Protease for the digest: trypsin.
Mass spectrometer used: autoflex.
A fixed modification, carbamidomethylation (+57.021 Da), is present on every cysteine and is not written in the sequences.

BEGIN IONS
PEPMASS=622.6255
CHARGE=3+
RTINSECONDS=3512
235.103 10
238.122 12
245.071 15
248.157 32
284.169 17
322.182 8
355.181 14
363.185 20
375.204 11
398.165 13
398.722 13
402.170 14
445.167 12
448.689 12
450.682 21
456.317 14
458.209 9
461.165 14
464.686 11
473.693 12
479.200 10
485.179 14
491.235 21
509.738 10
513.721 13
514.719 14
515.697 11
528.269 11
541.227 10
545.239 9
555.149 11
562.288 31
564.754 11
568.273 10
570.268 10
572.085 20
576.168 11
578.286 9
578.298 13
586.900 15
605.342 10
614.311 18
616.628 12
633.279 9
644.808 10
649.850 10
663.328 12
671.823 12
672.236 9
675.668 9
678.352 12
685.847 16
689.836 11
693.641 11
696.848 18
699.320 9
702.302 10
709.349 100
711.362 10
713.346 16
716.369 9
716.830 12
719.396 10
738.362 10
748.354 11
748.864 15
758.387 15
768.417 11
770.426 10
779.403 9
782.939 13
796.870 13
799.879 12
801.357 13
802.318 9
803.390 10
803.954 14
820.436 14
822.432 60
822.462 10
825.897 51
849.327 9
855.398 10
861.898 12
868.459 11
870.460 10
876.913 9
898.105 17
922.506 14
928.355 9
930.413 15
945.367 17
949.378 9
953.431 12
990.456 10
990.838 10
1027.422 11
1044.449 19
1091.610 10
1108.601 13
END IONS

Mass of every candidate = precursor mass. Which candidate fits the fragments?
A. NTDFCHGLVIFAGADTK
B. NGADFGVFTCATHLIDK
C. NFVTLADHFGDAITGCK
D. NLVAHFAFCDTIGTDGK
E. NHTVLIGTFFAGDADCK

Final answer: A, NTDFCHGLVIFAGADTK. Totals of matched b and y ions: 10 for A, 0 for B, 2 for C, 0 for D and 0 for E.

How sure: 0.99
Fragment annotation: 248.157 y2; 363.185 y3; 562.288 y6; 709.349 y7; 355.181 y7++; 822.432 y8; 1091.610 y11; 825.897 y15++; 1044.449 b9; 716.830 b13++; 685.847 y13-H2O++; 461.165 b4-NH3; 928.355 b8-NH3; 464.686 b8-NH3++; 1027.422 b9-NH3; 513.721 b9-H2O++; 570.268 b10-H2O++; 801.357 b15-NH3++; 616.628 precursor-H2O+++; 445.167 internal-FCH